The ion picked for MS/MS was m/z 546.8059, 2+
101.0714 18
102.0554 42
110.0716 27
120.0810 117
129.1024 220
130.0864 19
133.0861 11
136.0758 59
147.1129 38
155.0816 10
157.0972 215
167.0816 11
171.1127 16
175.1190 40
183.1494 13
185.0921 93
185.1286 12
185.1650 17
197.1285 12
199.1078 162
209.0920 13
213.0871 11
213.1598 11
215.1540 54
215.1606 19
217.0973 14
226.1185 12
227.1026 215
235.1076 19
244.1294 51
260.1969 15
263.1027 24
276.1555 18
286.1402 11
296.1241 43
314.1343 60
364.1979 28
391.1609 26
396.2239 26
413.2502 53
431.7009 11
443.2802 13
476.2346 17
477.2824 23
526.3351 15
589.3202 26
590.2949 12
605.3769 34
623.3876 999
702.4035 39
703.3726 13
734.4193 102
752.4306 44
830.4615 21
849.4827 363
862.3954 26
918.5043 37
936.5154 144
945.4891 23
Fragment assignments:
147.1129: y1
260.1969: y2
413.2502: y3
526.3351: y4
623.3876: y5
752.4306: y6
849.4827: y7
936.5154: y8
157.0972: b2
244.1294: b3
130.0864: y1-NH3
396.2239: y3-NH3
734.4193: y6-H2O
918.5043: y8-H2O
226.1185: b3-H2O
129.1024: a2
167.0816: SP-H2O internal
185.0921: SP internal
199.1078: PE-CO internal
209.0920: PE-H2O internal
227.1026: PE internal
296.1241: SPE-H2O internal
314.1343: SPE internal
364.1979: PIH(+15.99) internal
477.2824: PIH(+15.99)L internal
590.2949: PEPIH(+15.99) internal
703.3726: PEPIH(+15.99)L internal
102.0554: imm. E
110.0716: imm. H
Proposed peptide: GVSPEPIH(+15.99)LK (0.90)
Monoisotopic mass: 1091.5975 Da | Precursor error: -0.2 ppm | Explained intensity: 81% | Bond coverage: 8 of 9 | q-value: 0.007 | From protein: Dynamin-1-like protein (DNM1L, O00429) | Location: 124-133 | Taxon: Homo sapiens | Precursor neutral mass: 1091.597 Da | Residues the ladder does not order: G1-V2

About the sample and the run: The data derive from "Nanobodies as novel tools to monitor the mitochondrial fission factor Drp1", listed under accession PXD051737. Species of origin: Homo sapiens. Experimental condition: strain: HEK293; material: cell lysate pull-down (bound fraction); extract: nanotrap immunoprecipitation. Enzymatic digestion was performed using trypsin. Mass spectrometer: Q Exactive HF. Fragment m/z values are singly charged equivalents where a charge could be assigned, and as recorded otherwise.